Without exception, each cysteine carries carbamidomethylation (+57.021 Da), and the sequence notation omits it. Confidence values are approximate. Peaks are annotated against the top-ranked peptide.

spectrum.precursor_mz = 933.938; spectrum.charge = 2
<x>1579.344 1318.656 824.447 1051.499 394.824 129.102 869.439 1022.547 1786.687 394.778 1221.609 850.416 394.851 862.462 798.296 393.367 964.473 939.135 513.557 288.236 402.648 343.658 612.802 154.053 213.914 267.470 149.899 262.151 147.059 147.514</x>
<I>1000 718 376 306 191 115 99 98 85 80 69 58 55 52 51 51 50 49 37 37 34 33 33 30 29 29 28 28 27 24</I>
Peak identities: 1318.66 is y13, 1051.50 is y10, 1221.61 is y12, 850.42 is y8, 964.47 is y9, 262.15 is y2
Best match: TSSGTDPGLSNSASTIESR 90%
Mods: none; Formula: C73H123N23O34; Monoisotopic mass: 1865.8603 Da; Cleavages seen: 6 of 18; From protein: Putative atp-dependent transporter (G4V904); Location: 286-304; Taxon: Schistosoma mansoni; Measured neutral mass: 1865.861 Da

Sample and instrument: The specimen is from Schistosoma mansoni. Dissected worm fragments were sonicated, denatured with RapiGest, reduced, alkylated and trypsin-digested; 700 ng of peptides per run were separated over a 90 min gradient on a Q Exactive HF in positive mode with Top16 DDA. Conditions of this sample: material: esophageal fragment of adult worm; time: adult, 45 days after mouse infection. The sample was digested using trypsin. The instrument was Q Exactive HF.